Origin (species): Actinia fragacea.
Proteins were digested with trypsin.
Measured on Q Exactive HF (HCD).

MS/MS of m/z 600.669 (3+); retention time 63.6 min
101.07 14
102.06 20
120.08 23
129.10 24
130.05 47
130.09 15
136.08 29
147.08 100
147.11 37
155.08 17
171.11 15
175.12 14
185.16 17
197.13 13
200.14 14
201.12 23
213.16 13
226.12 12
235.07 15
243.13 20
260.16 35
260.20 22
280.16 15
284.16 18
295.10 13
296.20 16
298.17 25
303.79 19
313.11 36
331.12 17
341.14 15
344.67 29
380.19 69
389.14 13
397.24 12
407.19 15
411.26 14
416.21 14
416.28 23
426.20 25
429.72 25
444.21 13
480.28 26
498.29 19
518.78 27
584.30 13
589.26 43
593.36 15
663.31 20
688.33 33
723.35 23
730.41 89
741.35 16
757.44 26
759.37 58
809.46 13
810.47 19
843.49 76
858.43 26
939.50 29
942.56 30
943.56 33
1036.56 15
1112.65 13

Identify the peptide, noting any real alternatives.
M[Oxidation]STGPVVAVVLEGQGVIK
Estimated probability: 0.98

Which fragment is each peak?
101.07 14 immonium Q
102.06 20 immonium E
120.08 23 unassigned
129.10 24 y1-H2O+
130.05 47 unassigned
130.09 15 y1-NH3+
136.08 29 unassigned
147.08 100 unassigned
147.11 37 y1+
155.08 17 unassigned
171.11 15 unassigned
175.12 14 unassigned
185.16 17 unassigned
197.13 13 unassigned
200.14 14 unassigned
201.12 23 unassigned
213.16 13 unassigned
226.12 12 unassigned
235.07 15 b2+
243.13 20 unassigned
260.16 35 unassigned
260.20 22 y2+
280.16 15 unassigned
284.16 18 unassigned
295.10 13 unassigned
296.20 16 int(PVV)
298.17 25 unassigned
303.79 19 unassigned
313.11 36 unassigned
331.12 17 unassigned
341.14 15 unassigned
344.67 29 unassigned
380.19 69 unassigned
389.14 13 unassigned
397.24 12 unassigned
407.19 15 unassigned
411.26 14 unassigned
416.21 14 unassigned
416.28 23 y4+
426.20 25 b5-CH4SO+
429.72 25 unassigned
444.21 13 unassigned
480.28 26 unassigned
498.29 19 unassigned
518.78 27 unassigned
584.30 13 unassigned
589.26 43 b6+
593.36 15 unassigned
663.31 20 unassigned
688.33 33 b7+
723.35 23 unassigned
730.41 89 y7+
741.35 16 b8-H2O+
757.44 26 unassigned
759.37 58 b8+
809.46 13 unassigned
810.47 19 unassigned
843.49 76 y8+
858.43 26 b9+
939.50 29 unassigned
942.56 30 y9+
943.56 33 y9+ M+1
1036.56 15 unassigned
1112.65 13 y11+

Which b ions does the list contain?
b2, b6, b7, b8 and b9.

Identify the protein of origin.
Nucleoside diphosphate kinase (LOC116296968, A0A6P8I8H1, Actinia tenebrosa), residues 69 to 86.

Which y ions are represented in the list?
y1, y2, y4, y7, y8, y9 and y11.